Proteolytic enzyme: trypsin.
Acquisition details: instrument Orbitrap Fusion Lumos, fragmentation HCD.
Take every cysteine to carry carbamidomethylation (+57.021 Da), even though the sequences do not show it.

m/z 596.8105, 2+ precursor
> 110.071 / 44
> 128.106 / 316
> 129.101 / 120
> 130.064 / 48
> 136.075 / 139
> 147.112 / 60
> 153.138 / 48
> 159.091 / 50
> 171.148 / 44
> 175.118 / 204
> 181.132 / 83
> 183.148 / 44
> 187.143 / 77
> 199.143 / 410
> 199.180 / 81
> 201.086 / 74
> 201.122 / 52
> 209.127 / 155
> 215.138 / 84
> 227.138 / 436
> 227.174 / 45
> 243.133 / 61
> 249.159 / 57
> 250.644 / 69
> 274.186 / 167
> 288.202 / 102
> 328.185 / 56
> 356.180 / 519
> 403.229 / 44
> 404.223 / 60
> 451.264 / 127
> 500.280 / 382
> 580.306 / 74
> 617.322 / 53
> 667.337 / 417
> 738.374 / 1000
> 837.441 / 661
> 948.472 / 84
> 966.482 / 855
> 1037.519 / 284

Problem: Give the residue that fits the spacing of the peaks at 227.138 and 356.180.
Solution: Measured gap 129.042 versus residue mass 129.043: a match to glutamate (E).

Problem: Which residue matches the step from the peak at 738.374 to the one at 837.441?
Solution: The spacing comes out at 99.067. That corresponds to valine (V), residue mass 99.068.

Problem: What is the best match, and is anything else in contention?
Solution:
1. [+42.0106]-LAEVASEYLR | 85%
2. something else | 15%

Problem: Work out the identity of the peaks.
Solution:
y6 738.374
y8 966.482
y7 837.441
b3 356.180
b2 227.138
y5 667.337
a2 199.143
a1 128.106
y9 1037.519
y1 175.118
b2-18 209.127
imm(Y) 136.075
y3 451.264
y2 288.202
y8-18 948.472
y4 580.306
int. AE 201.086
a3 328.185

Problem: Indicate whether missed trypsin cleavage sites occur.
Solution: Zero missed sites.

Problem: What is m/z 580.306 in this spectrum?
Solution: Ion y4 is the peak at m/z 580.306: the last 4 residues (EYLR), charge 1+.